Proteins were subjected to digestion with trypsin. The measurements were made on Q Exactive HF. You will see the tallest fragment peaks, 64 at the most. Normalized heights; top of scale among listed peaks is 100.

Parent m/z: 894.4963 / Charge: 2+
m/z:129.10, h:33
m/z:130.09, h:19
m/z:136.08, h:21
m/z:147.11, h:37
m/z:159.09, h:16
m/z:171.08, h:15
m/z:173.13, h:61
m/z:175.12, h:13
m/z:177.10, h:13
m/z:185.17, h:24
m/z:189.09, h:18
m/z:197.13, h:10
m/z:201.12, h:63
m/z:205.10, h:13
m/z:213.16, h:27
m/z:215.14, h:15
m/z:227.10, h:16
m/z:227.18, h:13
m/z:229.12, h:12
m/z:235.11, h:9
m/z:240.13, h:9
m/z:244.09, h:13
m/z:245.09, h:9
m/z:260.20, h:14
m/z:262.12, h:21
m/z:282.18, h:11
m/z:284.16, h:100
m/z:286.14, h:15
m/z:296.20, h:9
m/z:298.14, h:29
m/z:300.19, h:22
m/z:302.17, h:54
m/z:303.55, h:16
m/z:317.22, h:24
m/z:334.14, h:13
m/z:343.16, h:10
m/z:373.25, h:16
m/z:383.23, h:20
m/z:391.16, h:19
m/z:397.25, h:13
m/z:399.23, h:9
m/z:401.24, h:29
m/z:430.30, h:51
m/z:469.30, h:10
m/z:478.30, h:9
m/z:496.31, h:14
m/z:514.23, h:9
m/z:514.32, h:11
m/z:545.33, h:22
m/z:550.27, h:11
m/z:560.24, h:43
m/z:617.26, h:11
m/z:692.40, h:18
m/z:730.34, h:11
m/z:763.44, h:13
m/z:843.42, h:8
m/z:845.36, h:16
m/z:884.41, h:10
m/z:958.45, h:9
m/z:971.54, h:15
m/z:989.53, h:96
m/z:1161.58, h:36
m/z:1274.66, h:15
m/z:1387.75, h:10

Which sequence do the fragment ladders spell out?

The precursor's neutral mass is 1786.978 Da, given m/z 894.4963 and charge 2+.

y ions read from the C-terminal end; the starting point is water plus a proton (19.018):
y1 147.11: +128.09 = K
y2 260.20: +113.09 = L/I
y3 317.22: +57.02 = G
y4 430.30: +113.08 = L/I
y5 545.33: +115.03 = D
y6 692.40: +147.07 = F
y7 763.44: +71.04 = A
y9 989.53: +226.09 = tentatively E + P, order unknown
y11 1161.58: +172.05 = tentatively D + G, order unknown
y12 1274.66: +113.08 = L/I
y13 1387.75: +113.09 = L/I
Gap between the last y ion and the whole peptide (MH+): 400.24 = a gap, not read here

b ladder, starting at 1.007 for a proton, read from the N-terminus:
b2 189.09: +188.08 = tentatively S + T, order unknown
b3 302.17: +113.08 = L/I
b4 401.24: +99.07 = V
b5 514.32: +113.08 = L/I

Together the steps give [gap 188.08]LVLL[gap 172.05][gap 226.09]AFDLGLK, with each open stretch written as its mass. L is written for L/I.

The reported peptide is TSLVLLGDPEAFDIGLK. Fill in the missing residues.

The gap of 188.08 is TS, calculated 188.080.
The gap of 172.05 is GD, calculated 172.048.
The gap of 226.09 is PE, calculated 226.095.
The peptide's calculated mass is 1786.972 Da.

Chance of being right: 0.99
Ions assigned: 129.10: y1-H2O; 130.09: y1-NH3; 147.11: y1; 171.08: b2-H2O; 173.13: int. SL-CO; 185.17: int. LV-CO; 189.09: b2; 201.12: int. SL; 213.16: int. LV; 227.10: int. PE; 227.18: int. LL; 229.12: int. DI; 260.20: y2; 284.16: b3-H2O; 286.14: int. LGD; 298.14: int. PEA; 300.19: y3-NH3; 302.17: b3; 317.22: y3; 334.14: int. AFD; 373.25: a4; 383.23: b4-H2O; 399.23: int. LLGD; 401.24: b4; 430.30: y4; 496.31: b5-H2O; 514.32: b5; 545.33: y5; 560.24: int. PEAFD; 692.40: y6; 763.44: y7; 989.53: y9; 1161.58: y11; 1274.66: y12; 1387.75: y13